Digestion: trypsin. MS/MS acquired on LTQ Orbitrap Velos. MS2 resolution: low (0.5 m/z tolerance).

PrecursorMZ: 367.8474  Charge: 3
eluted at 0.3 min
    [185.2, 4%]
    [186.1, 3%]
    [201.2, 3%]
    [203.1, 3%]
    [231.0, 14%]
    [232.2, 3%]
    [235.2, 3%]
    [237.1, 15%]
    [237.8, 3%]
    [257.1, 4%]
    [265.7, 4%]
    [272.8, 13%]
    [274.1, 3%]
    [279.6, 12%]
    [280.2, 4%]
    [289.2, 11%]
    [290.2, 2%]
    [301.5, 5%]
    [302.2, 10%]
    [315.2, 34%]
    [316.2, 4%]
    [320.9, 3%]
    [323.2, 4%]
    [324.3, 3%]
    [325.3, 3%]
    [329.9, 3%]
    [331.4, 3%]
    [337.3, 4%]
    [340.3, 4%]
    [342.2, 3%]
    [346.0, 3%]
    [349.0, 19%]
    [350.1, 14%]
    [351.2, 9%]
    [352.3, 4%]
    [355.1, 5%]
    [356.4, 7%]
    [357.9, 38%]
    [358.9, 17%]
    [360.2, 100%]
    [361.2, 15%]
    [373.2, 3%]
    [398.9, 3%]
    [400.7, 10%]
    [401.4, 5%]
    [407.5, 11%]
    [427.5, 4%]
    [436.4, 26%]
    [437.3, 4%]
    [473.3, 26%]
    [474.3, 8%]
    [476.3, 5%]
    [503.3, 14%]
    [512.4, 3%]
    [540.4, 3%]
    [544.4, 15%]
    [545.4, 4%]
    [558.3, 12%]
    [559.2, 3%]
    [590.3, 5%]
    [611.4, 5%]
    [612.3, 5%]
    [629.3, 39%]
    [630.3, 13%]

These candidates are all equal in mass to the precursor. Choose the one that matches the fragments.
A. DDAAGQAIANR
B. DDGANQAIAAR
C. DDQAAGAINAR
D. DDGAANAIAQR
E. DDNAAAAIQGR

Select A (DDAAGQAIANR). Matched fragment ions of the b and y series: 13 for A, 7 for B, 11 for C, 7 for D and 10 for E.

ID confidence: 0.99
Peak annotations:
- 360.2: y3
- 629.3: b7
- 315.2: b7^2+
- 473.3: y4
- 436.4: y9^2+
- 361.2: y3 13C
- 544.4: y5
- 231.0: b2
- 272.8: y5^2+
- 630.3: b7 13C
- 279.6: b6^2+
- 558.3: b6
- 407.5: b9^2+
- 289.2: y2
- 400.7: y8^2+
- 302.2: b3
- 474.3: y4 13C
- 545.4: y5 13C
- 373.2: b4
- 203.1: a2
- 559.2: b6 13C